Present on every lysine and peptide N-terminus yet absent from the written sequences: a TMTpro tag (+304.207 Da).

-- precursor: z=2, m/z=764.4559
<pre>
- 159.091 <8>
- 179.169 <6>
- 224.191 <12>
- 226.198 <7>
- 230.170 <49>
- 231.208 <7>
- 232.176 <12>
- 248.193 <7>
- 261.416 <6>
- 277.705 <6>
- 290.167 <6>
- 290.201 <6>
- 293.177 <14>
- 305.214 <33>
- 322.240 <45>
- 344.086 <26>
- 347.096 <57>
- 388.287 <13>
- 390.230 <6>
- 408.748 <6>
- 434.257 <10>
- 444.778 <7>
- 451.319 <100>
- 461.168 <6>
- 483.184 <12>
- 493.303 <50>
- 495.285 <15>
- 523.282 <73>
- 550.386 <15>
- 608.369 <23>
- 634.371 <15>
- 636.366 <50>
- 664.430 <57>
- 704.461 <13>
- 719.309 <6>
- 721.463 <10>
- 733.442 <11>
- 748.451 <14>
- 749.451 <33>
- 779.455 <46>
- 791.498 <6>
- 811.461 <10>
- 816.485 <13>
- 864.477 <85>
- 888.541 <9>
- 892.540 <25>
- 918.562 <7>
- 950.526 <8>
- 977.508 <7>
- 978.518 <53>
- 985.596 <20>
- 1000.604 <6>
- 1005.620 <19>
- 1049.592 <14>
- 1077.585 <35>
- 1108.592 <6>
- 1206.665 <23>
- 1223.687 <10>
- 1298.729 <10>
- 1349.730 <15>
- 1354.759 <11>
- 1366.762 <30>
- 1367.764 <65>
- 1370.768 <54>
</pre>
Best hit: W(diox)LLDNVK
Reliability: good
Formula: C58[13C]14H116N12[15N]4O19; Monoisotopic mass: 1526.8954 Da; Intensity explained: 49%; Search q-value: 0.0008; Taxon: Mus musculus; Order not shown by the fragments: none
Peak labels: W immonium = 159.09, whole tag = 305.21, y4++ = 390.23, y1 = 451.32, a1 = 495.29, b1 = 523.28, y2 = 550.39, a2 = 608.37, b2 = 636.37, y3 = 664.43, b3 = 749.45, y4 = 779.46, b4 = 864.48, y5 = 892.54, a5 = 950.53, b5 = 978.52, y6 = 1005.62, a6 = 1049.59, b6 = 1077.59

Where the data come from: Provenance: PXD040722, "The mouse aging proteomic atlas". The sample was sourced from Mus musculus. Sample details: strain: C57BL/6J; genotype: wild type; mixed in run: ages 6, 15, 24 and 30 months. The digesting enzyme was trypsin. Acquisition was done on Orbitrap Fusion Lumos.